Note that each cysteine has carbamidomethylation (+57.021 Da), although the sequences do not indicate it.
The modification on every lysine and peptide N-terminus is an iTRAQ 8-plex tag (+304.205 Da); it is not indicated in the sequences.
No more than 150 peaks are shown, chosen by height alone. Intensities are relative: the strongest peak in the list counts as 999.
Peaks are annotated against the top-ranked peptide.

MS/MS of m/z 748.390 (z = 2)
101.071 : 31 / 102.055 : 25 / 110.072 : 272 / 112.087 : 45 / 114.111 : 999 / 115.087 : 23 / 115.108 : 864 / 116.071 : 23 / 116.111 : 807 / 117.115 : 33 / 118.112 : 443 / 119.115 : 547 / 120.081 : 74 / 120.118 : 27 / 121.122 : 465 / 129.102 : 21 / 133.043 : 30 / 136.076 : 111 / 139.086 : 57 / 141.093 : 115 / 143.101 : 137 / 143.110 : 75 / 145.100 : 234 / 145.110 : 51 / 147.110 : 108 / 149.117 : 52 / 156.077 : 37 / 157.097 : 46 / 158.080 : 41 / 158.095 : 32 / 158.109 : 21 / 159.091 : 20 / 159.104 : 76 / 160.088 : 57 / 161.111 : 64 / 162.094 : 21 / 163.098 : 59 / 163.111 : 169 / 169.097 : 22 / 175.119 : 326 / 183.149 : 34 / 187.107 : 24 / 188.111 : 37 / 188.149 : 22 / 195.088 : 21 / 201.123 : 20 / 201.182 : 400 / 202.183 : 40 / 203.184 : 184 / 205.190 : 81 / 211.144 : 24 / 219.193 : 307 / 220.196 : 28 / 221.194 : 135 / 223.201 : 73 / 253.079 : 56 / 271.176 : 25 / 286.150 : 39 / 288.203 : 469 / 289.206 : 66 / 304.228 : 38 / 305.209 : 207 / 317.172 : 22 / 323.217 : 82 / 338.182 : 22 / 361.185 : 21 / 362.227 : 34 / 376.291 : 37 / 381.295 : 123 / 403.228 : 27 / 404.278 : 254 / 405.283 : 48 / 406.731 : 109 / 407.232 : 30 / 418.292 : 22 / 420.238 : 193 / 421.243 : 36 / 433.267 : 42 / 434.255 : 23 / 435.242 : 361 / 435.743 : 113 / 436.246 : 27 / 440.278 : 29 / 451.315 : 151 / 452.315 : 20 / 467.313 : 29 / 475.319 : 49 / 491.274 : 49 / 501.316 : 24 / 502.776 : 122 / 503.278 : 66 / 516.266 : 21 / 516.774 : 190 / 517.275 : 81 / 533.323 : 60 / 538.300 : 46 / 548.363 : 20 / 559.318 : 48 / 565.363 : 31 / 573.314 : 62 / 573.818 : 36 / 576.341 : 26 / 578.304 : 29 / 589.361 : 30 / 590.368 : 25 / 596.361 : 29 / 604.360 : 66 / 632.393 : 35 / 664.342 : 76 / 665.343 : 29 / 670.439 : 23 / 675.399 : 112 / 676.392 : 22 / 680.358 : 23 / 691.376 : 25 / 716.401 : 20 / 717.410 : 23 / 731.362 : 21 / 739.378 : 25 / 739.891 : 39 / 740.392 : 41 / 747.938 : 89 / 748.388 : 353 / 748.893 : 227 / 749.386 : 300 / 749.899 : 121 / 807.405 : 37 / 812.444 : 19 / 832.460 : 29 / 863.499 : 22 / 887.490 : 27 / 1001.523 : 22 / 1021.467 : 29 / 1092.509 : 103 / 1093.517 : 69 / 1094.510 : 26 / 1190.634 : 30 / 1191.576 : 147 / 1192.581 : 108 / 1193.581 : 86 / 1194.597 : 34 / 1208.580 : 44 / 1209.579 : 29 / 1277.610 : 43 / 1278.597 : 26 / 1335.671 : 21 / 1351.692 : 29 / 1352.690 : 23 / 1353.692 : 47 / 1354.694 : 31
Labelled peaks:
Q immonium 101.071
R-NH3 immonium 112.087
tag reporter 114.111
tag reporter 115.108
tag reporter 116.111
tag reporter 117.115
tag reporter 118.112
tag reporter 119.115
tag reporter 120.118
tag reporter 121.122
y1-NH3 158.095
y1 175.119
y2-NH3 271.176
y2 288.203
y2 isotope 289.206
a1 376.291
y3 403.228
b1 404.278
b1 isotope 405.283
b2 475.319
b3 589.361
y5 664.342
y5 isotope 665.343
b4 717.410
precursor-H2O++ 739.378
precursor-NH3++ 739.891
precursor-NH3++ isotope 740.392
precursor++ 748.388
precursor++ isotope 748.893
y8 1021.467
y9 1092.509
y9 isotope 1093.517
b8 1208.580
b8 isotope 1209.579
Sequence: VANQDNFDLR
Assignment confidence: 99%
Formula: C57[13C]7H102N19[15N]O21 | Cleavages seen: 8 of 9 | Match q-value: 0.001

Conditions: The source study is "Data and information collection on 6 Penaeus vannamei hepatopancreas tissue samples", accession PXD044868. The sample was sourced from Penaeus vannamei. Sample conditions: material: hepatopancreas; treatment: white spot syndrome virus infection; time: 12 h post infection. Digestion of the proteins employed trypsin. Acquisition instrument: Q Exactive HF.